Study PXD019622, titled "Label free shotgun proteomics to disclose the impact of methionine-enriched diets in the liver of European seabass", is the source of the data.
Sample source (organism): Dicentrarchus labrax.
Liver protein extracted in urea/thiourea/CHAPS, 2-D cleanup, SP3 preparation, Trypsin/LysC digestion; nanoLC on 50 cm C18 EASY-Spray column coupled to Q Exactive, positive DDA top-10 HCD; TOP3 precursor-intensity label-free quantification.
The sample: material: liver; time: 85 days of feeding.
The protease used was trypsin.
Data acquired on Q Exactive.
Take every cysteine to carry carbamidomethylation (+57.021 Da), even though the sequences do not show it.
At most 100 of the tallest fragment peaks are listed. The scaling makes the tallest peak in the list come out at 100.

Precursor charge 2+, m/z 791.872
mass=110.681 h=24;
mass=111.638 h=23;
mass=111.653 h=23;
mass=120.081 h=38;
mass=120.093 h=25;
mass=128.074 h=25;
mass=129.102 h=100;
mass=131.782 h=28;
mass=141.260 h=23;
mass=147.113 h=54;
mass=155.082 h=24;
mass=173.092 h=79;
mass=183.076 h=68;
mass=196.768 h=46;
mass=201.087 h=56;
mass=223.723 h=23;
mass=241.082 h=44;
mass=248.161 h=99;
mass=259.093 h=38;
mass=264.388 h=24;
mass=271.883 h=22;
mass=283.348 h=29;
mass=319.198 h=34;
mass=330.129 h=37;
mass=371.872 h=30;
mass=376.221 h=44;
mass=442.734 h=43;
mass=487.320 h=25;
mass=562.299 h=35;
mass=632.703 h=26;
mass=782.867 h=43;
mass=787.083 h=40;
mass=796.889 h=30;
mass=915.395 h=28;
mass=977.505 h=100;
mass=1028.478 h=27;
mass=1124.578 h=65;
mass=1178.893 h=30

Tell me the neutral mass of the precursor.
Neutral mass: 1581.729 Da; formula: (m/z − 1.00728) × 2.

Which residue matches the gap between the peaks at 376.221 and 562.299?
Difference 186.078, in line with tryptophan (W) (residue mass 186.079).

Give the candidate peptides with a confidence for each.
EAEEFGKETWGATK
ID confidence: near certain, 99%

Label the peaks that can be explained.
120.081 (immonium F), 129.102 (y1-H2O), 147.113 (y1), 173.092 (a2), 183.076 (b2-H2O), 201.087 (b2), 241.082 (internal EE-H2O), 248.161 (y2), 259.093 (internal EE), 319.198 (y3), 330.129 (b3), 376.221 (y4), 562.299 (y5), 782.867 (prec-H2O 2+), 977.505 (y9), 1124.578 (y10)

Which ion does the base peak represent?
It is y9 at m/z 977.505: the last 9 residues (GKETWGATK), charge 1+.